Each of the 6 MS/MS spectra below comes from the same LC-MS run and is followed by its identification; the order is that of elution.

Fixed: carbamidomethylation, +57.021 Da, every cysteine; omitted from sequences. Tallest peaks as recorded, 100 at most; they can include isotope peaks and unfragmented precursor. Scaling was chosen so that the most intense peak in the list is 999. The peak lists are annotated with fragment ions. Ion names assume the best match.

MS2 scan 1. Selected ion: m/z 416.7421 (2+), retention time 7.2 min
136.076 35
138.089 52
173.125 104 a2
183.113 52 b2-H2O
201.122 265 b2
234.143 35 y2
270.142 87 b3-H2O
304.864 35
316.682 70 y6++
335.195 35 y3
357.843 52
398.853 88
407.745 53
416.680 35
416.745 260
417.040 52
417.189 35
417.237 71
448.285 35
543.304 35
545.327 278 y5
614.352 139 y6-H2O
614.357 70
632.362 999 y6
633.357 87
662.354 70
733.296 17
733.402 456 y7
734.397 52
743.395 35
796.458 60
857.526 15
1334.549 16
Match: VTSPITSK
Est. probability: 99%
Also possible: none

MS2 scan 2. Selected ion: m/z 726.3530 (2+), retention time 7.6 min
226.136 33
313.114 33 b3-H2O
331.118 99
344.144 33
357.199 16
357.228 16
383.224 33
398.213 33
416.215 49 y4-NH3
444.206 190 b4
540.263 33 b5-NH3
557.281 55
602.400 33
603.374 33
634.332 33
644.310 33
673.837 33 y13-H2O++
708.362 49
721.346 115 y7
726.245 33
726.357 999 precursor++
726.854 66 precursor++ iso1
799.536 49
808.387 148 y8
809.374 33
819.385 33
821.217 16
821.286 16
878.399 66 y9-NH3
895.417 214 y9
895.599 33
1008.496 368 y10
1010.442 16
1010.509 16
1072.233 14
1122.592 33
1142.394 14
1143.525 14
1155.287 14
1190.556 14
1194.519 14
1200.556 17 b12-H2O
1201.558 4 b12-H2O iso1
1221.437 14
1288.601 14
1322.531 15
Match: SDQILSSSSNAQSK
Est. probability: 90%
Also possible: none

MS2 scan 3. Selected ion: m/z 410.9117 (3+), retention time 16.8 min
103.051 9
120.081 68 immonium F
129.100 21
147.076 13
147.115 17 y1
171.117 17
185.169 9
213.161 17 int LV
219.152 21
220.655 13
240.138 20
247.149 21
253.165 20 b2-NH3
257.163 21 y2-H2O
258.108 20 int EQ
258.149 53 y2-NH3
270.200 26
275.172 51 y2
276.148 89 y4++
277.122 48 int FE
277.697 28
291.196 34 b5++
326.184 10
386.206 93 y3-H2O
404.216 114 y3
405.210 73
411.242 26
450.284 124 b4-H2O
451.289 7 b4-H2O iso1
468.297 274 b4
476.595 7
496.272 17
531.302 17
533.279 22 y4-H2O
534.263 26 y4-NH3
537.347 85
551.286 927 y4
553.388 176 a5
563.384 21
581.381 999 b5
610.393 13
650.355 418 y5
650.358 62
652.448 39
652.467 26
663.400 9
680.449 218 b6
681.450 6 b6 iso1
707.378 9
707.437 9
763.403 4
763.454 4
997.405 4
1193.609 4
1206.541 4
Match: LRPTLVFEQK
Est. probability: 99%
Also possible: none

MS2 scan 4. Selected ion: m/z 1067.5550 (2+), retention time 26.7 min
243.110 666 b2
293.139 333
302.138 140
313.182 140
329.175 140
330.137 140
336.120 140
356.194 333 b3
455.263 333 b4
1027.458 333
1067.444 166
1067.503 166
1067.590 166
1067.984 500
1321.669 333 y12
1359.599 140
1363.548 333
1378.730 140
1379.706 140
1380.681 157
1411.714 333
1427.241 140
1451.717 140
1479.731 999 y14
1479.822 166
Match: NQLVSITGCTPTTATSLLEK
Est. probability: 90%
Also possible: none

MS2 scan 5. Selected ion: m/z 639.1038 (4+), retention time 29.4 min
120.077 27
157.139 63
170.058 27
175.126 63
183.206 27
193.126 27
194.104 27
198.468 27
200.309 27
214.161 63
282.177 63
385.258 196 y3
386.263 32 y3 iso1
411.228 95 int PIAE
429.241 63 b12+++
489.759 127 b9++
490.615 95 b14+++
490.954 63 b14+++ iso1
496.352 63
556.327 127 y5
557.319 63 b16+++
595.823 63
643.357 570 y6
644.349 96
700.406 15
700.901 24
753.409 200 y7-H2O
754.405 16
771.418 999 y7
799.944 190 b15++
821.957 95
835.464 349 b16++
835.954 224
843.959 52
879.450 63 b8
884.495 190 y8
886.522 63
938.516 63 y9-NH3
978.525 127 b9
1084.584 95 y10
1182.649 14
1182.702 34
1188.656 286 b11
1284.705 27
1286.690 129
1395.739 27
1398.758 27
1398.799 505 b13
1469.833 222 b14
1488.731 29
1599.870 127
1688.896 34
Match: SSWKGPHVVPLPIAEAIQSGNPIR
Est. probability: 99%
Also possible: none

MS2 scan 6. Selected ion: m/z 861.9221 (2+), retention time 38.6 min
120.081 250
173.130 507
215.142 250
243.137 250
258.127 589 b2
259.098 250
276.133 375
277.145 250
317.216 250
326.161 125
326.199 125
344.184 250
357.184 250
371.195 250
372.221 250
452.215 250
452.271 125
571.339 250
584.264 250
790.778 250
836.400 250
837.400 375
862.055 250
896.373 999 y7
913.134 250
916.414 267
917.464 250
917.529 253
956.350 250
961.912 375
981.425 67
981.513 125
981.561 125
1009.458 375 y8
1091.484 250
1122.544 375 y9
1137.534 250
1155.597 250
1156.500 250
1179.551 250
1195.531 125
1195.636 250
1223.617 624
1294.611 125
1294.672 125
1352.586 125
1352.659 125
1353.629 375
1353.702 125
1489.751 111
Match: AWIETLLDEAYNER
Est. probability: 90%
Also possible: none

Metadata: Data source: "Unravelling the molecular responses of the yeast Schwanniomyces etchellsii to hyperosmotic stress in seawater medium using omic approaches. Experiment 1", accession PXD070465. Schwanniomyces etchellsii was grown in freshwater-based (YPD) or seawater-based (SW-YPD) medium and sampled at different growth stages. Proteomes were compared to find molecular features behind its halotolerance. Experimental condition: organism: Schwanniomyces etchellsii; strain: CECT 11406; material: yeast cells. The digestion used trypsin. Instrument for these spectra: TripleTOF 6600+.